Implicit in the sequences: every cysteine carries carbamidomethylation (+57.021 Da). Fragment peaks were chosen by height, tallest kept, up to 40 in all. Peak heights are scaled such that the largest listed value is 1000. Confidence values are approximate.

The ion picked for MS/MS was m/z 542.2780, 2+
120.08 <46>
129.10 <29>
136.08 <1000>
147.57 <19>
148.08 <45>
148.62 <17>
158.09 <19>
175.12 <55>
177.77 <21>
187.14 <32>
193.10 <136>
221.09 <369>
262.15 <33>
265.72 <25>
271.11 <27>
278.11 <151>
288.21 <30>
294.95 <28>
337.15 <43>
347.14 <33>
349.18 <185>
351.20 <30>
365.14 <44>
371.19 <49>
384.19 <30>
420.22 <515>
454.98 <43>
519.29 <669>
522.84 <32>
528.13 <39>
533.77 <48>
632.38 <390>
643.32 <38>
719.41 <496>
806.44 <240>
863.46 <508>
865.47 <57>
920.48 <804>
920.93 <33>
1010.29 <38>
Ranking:
1. YGGSSLVASSR | high, 99%
Chemical formula: C45H74N14O17
Theoretical neutral mass: 1082.5356 Da
Species: Homo sapiens
Assigned peaks: 136.08 [imm(Y)]; 158.09 [y1-17]; 175.12 [y1]; 193.10 [a2]; 221.09 [b2]; 262.15 [y2]; 278.11 [b3]; 337.15 [a4]; 347.14 [b4-18]; 349.18 [y3]; 351.20 [y7-18^2]; 365.14 [b4]; 420.22 [y4]; 519.29 [y5]; 533.77 [prec-17^2]; 632.38 [y6]; 719.41 [y7]; 806.44 [y8]; 863.46 [y9]; 920.48 [y10]

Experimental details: Sample species: Homo sapiens. The data were collected using HCD fragmentation.